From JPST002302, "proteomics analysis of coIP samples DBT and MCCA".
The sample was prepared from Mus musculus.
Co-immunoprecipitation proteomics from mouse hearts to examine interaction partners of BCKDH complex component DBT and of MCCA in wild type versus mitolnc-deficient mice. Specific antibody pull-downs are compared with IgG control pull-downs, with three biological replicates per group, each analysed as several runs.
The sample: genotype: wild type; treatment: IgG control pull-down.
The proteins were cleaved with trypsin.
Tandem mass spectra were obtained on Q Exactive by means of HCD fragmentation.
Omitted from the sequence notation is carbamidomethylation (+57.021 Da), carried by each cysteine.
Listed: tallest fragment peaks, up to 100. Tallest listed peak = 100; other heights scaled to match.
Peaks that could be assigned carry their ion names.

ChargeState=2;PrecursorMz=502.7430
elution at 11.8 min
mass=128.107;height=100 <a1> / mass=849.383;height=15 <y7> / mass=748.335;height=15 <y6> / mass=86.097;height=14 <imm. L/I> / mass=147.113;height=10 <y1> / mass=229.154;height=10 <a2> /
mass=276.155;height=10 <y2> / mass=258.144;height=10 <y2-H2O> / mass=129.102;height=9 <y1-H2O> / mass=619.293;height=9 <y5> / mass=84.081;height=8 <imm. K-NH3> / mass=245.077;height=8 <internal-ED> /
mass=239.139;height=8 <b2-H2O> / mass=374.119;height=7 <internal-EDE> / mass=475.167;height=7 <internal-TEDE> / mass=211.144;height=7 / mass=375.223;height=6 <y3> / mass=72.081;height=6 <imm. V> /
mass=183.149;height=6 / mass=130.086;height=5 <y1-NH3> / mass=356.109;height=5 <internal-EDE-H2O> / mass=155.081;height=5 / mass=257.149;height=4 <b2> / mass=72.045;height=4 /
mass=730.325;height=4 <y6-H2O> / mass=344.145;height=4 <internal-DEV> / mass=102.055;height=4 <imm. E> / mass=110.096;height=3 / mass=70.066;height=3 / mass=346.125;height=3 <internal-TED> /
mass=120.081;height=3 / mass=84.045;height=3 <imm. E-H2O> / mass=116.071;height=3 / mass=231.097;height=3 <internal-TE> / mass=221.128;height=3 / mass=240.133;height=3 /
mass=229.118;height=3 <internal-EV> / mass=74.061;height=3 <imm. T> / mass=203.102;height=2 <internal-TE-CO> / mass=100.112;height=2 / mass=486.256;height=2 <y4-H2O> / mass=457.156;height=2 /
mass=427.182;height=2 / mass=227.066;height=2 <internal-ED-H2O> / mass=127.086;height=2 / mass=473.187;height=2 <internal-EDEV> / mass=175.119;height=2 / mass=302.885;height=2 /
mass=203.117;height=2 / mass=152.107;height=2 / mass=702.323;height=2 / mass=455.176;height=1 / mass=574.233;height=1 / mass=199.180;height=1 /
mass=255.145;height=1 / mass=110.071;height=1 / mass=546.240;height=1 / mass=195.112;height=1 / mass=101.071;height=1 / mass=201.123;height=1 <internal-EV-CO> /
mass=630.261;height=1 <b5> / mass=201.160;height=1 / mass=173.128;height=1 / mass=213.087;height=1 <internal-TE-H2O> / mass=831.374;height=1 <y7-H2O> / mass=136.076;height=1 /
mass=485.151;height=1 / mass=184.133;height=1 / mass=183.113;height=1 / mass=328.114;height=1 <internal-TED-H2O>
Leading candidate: [Acetyl]-LTEDEVEK - highly likely, 85%; something else - less likely, 15%
Modified residues: acetylation on the N-terminus; Formula: C42H69N9O19; Explained intensity: 81%; Taxon: Mus musculus